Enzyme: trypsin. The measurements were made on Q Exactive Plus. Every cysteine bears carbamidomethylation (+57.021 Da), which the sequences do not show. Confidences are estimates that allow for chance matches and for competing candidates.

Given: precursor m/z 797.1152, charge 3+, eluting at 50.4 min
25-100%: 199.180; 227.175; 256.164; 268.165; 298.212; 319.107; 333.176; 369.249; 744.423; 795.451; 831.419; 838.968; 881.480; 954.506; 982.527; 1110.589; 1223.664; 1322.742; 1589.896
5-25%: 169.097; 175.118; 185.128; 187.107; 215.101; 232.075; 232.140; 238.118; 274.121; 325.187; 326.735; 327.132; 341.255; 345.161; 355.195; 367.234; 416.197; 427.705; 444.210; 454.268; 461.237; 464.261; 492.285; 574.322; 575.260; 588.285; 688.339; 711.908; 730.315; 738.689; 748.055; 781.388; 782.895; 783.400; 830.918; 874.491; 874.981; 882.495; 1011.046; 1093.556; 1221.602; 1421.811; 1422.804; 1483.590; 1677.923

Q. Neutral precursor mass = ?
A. Evaluating 3 × (m/z − 1.00728) gives 2388.324 Da.

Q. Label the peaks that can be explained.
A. 169.097 [PA internal], 185.128 [IA internal], 199.180 [a2+], 227.175 [b2+], 232.075 [CA internal], 256.164 [IAA internal], 268.165 [PAV internal], 274.121 [IC internal], 298.212 [b3+], 319.107 [CAS internal], 333.176 [y3+], 341.255 [a4+], 345.161 [AIC internal], 355.195 [SPAV internal], 367.234 [PAVV internal], 369.249 [b4+], 416.197 [AAIC internal], 444.210 [y4-NH3+], 461.237 [y4+], 574.322 [y5+], 744.423 [y7+], 795.451 [y15++], 838.968 [y16++], 874.491 [y17++], 881.480 [y8+], 954.506 [y18++], 982.527 [y9+], 1011.046 [y19++], 1093.556 [y10-NH3+], 1110.589 [y10+], 1223.664 [y11+], 1322.742 [y12+], 1421.811 [y13+], 1422.804 [y13+ iso1], 1589.896 [y15+]

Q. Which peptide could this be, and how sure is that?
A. LIAAICASPAVVLQTHGLLQGEK (confidence 0.99)

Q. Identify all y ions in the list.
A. y3, y4, y5, y7, y8, y9, y10, y11, y12, y13, y15, y16, y17, y18 and y19.

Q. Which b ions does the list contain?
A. b2, b3 and b4.

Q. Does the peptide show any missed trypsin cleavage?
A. None present.